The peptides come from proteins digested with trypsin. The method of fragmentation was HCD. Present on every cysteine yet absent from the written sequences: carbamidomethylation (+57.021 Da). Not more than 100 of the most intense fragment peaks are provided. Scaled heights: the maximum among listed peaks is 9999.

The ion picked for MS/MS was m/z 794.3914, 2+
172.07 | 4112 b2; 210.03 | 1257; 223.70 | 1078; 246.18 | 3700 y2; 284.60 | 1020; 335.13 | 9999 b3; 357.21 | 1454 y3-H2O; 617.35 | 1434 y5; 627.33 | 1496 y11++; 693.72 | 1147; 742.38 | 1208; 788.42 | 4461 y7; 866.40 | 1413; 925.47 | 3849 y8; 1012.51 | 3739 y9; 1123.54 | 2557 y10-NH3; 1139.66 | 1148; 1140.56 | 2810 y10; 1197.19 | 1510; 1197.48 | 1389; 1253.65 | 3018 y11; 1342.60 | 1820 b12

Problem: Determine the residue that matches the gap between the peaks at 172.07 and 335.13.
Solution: The spacing comes out at 163.06. That corresponds to tyrosine (Y), residue mass 163.06.

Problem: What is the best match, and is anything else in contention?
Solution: NGYLQSHGNLEEVK
P(correct): 0.99
Alternative assignments: -